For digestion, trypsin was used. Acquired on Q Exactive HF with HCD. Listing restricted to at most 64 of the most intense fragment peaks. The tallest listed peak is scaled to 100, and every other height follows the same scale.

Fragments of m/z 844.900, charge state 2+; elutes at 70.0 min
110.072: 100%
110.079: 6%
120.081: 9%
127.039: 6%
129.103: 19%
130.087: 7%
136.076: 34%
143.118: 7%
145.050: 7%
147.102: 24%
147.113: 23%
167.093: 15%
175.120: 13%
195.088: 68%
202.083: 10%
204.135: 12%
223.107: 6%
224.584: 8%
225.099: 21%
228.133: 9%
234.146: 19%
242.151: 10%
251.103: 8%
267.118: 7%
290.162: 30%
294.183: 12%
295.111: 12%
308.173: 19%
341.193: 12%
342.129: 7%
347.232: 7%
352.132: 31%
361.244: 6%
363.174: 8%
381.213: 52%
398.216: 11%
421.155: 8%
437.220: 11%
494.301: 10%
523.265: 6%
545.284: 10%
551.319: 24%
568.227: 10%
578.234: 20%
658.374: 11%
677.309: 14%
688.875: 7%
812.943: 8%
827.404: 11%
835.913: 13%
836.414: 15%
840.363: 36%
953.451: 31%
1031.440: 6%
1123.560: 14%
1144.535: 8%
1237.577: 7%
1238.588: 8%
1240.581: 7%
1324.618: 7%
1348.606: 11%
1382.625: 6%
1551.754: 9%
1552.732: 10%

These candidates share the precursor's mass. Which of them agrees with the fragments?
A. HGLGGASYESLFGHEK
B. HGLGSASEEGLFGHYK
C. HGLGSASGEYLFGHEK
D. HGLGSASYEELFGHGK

HGLGSASYEELFGHGK (D). b and y ions matched to peaks: 5 for A, 7 for B, 7 for C and 15 for D.

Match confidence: strong, 90%
Labelled peaks: 110.072 (imm. H), 120.081 (imm. F), 129.103 (y(1)-H2O), 130.087 (y(1)-NH3), 136.076 (imm. Y), 147.113 (y(1)), 167.093 (a(2)), 195.088 (b(2)), 204.135 (y(2)), 223.107 (internal-SY-CO), 228.133 (internal-GLG), 251.103 (internal-SY), 290.162 (b(3)-H2O), 308.173 (b(3)), 341.193 (y(3)), 398.216 (y(4)), 523.265 (b(6)), 545.284 (y(5)), 658.374 (y(6)), 835.913 (precursor-H2O^2+), 836.414 (precursor-H2O^2+ isotope), 1031.440 (b(10)), 1144.535 (b(11)), 1237.577 (y(11)), 1238.588 (y(11) isotope), 1324.618 (y(12)), 1348.606 (b(13)), 1551.754 (y(15))